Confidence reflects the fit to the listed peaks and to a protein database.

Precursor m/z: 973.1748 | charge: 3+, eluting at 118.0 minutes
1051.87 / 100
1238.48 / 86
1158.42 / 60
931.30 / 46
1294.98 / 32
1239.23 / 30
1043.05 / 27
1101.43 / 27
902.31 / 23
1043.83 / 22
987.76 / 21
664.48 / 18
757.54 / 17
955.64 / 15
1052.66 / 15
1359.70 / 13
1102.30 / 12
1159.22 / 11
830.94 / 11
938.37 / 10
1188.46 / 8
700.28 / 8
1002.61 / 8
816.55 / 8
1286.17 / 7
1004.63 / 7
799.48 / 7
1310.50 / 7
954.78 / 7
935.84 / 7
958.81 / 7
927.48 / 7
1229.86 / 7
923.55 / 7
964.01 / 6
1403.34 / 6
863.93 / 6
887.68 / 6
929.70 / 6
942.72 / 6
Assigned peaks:
ion	m/z
y7	902.31
y11^2	664.48
y13^2 +SV	757.54
y14^2 +F	830.94
y15^2 +I	887.68
y16^2 +S	931.30
y17^2 +I	987.76
y18^2 +Q	1051.87
y20^2 +NV	1158.42
y21^2 +C[Carbamidomethyl]	1238.48
y22^2 +L	1294.98
y23^2 +E	1359.70
b7	816.55
b6-17	700.28
b7-17	799.48
b8-17	927.48
y18-17^2 or y18-18^2	1043.05
y19^2 or b19^2	1101.43
Top hit: ISELC[Carbamidomethyl]NVQISIFSVGPDRE[Carbamidomethyl]QTNLLK [35%] / ISELC[Carbamidomethyl]NVQISIFSVGPD[Carbamidomethyl]REQTNLLK [30%] / ISELC[Carbamidomethyl]NVQISIFSVGPDREQTNLLK[Carbamidomethyl] [5%]
The site of the modification is ambiguous.

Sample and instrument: Organism: Staphylococcus aureus subsp. aureus str. Newman. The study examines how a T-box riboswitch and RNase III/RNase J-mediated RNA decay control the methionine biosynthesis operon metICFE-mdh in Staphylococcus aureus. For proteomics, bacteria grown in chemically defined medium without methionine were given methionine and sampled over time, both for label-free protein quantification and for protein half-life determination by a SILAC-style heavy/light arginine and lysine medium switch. Sample details: strain: Newman; material: cells; medium: chemically defined medium without methionine; treatment: methionine addition after methionine deprivation; dose: 10 mM methionine; time: 240 min after methionine addition; method: Orbitrap Elite, label-free. Digested with trypsin. Peptides were fragmented with CID. Fragments were measured at unit resolution, so match them within 0.5 m/z.